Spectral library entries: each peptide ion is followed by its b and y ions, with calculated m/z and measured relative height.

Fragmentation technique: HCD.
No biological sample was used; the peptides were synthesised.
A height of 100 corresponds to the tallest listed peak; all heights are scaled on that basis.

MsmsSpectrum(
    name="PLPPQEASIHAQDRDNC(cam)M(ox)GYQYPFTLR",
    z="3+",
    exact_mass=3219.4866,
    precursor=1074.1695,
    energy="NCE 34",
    mass_to_charge=np.array([175.119,211.144,288.203,633.372,796.435,918.911,924.494,976.425,1040.454,1075.973,1087.557,1144.502,1201.044,1244.560,1280.079,1344.600,1408.629,1457.156,1505.682,1565.688]),
    i=np.array([62,100,9,46,24,33,20,10,9,41,12,76,13,29,29,18,21,46,29,12]),
    annotation=["y1","b2","y2","y5","y6","y14++","y7","y15++","y16++","y17++","y8","y18++","y19++","y20++","y21++","y22++","y23++","y24++","y25++","y12"]
)

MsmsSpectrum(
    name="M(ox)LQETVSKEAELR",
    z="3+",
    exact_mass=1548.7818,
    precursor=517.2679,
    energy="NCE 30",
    mass_to_charge=np.array([175.119,261.127,288.203,373.214,389.185,416.730,417.246,466.264,488.283,516.788,581.309,617.325,645.338,701.880,745.420,832.452,931.521,1032.568,1161.611]),
    i=np.array([31,19,57,26,14,39,27,19,57,100,65,90,87,42,20,59,12,14,4]),
    annotation=["y1","b2","y2","y6++","b3","y7++","y3","y8++","y4","y9++","y10++","y5","y11++","y12++","y6","y7","y8","y9","y10"]
)

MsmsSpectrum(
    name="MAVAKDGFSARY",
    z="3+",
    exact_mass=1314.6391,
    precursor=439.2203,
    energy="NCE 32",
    mass_to_charge=np.array([182.081,203.085,302.153,322.164,338.182,409.219,472.235,496.251,507.754,557.288,592.807,643.320,700.341,815.368,943.463,1014.500]),
    i=np.array([1,18,2,1,2,6,37,24,31,15,23,8,59,100,22,24]),
    annotation=["y1","b2","b3","y5++","y2","y3","y8++","y4","y9++","y10++","y11++","y5","y6","y7","y8","y9"]
)

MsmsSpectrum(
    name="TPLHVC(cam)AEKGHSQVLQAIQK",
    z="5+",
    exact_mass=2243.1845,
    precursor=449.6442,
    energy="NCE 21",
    mass_to_charge=np.array([147.113,199.108,230.150,275.171,294.179,312.192,350.721,388.255,459.293,482.570,515.593,547.277,553.287,587.351,595.974,619.653,700.435,723.351,772.886,829.428]),
    i=np.array([7,2,3,10,4,2,3,17,49,50,100,5,31,40,15,8,3,13,13,5]),
    annotation=["y1","b2","y4++","y2","y5++","b3","y6++","y3","y4","b13+++","b14+++","b10++","b15+++","y5","b16+++","b17+++","y6","b13++","b14++","b15++"]
)

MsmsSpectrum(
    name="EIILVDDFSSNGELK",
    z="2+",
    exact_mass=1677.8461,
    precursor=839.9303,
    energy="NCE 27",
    mass_to_charge=np.array([243.134,260.197,356.218,446.261,469.302,560.304,568.370,605.783,647.336,662.325,718.867,734.368,881.436,996.463,1111.490,1210.559,1323.643,1436.727]),
    i=np.array([48,6,53,6,25,2,7,2,9,2,8,17,14,18,100,77,54,16]),
    annotation=["b2","y2","b3","y4","b4","y5","b5","y11++","y6","y12++","y13++","y7","y8","y9","y10","y11","y12","y13"]
)

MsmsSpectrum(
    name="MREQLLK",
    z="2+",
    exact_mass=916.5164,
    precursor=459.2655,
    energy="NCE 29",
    mass_to_charge=np.array([147.113,260.197,273.129,288.149,329.671,373.281,386.213,393.745,417.191,501.340,545.250,658.334,771.418,786.483]),
    i=np.array([58,20,11,3,8,3,1,1,5,1,51,100,67,1]),
    annotation=["y1","y2","b4++","b2","b5++","y3","b6++","y6++","b3","y4","b4","b5","b6","y6"]
)

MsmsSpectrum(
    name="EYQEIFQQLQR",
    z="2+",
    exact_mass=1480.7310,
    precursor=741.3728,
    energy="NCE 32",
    mass_to_charge=np.array([175.119,293.113,303.178,416.262,421.172,544.320,550.214,663.298,672.379,819.447,932.531,1061.574,1189.632]),
    i=np.array([31,8,13,13,12,19,11,3,34,100,41,42,15]),
    annotation=["y1","b2","y2","y3","b3","y4","b4","b5","y5","y6","y7","y8","y9"]
)